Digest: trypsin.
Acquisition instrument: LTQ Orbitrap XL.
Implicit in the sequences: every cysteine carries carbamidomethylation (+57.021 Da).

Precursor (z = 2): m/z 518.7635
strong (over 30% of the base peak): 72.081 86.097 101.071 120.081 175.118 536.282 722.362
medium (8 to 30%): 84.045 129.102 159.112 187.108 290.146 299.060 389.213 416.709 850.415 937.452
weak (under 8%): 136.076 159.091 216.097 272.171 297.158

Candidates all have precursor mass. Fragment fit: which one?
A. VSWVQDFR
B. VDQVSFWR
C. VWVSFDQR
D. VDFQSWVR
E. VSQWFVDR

VSQWFVDR, choice E.

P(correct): 0.99
Fragment annotation: 175.118: y1, 290.146: y2, 389.213: y3, 536.282: y4, 722.362: y5, 850.415: y6, 937.452: y7, 187.108: b2, 416.709: y6-H2O 2+, 297.158: b3-H2O, 159.112: a2, 216.097: internal SQ, 72.081: immonium V, 84.045: immonium Q-NH3, 101.071: immonium Q, 120.081: immonium F, 159.091: immonium W